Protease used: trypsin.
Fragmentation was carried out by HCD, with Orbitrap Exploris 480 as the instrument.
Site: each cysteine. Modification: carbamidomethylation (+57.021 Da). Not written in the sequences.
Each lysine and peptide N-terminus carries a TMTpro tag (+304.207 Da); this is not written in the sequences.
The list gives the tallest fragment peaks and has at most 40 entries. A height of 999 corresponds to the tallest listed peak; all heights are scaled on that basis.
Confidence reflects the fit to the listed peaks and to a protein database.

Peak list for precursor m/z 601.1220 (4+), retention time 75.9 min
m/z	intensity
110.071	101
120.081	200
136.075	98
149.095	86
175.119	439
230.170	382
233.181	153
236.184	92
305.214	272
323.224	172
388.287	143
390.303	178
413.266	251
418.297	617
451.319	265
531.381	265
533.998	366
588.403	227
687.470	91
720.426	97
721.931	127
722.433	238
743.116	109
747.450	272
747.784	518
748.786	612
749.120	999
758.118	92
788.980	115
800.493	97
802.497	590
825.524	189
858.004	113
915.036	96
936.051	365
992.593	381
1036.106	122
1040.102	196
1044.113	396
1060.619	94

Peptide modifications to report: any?
No reportable modification.

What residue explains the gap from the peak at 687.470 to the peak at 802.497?
Gap of 115.027 observed, consistent with residue mass 115.027 for aspartate (D).

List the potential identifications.
IIGVDINKDKFAR
Estimated confidence: 0.99

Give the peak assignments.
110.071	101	?
120.081	200	immonium F
136.075	98	?
149.095	86	?
175.119	439	y1
230.170	382	?
233.181	153	?
236.184	92	?
305.214	272	cleaved tag
323.224	172	?
388.287	143	?
390.303	178	a1
413.266	251	y4^2+
418.297	617	b1
451.319	265	?
531.381	265	b2
533.998	366	y8^3+
588.403	227	b3
687.470	91	b4
720.426	97	?
721.931	127	?
722.433	238	?
743.116	109	?
747.450	272	?
747.784	518	?
748.786	612	?
749.120	999	?
758.118	92	?
788.980	115	b9^2+
800.493	97	y8^2+
802.497	590	b5
825.524	189	y4
858.004	113	y9^2+
915.036	96	?
936.051	365	y11^2+
992.593	381	y12^2+
1036.106	122	?
1040.102	196	?
1044.113	396	?
1060.619	94	?

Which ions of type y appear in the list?
y1, y4, y8, y9, y11 and y12.

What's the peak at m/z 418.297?
The annotation at m/z 418.297 is b1, which stands for the first residue (I), charge 1+.

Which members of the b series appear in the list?
b1, b2, b3, b4, b5 and b9.

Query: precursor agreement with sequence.
Expected m/z 601.1241; deviation -3.6 ppm.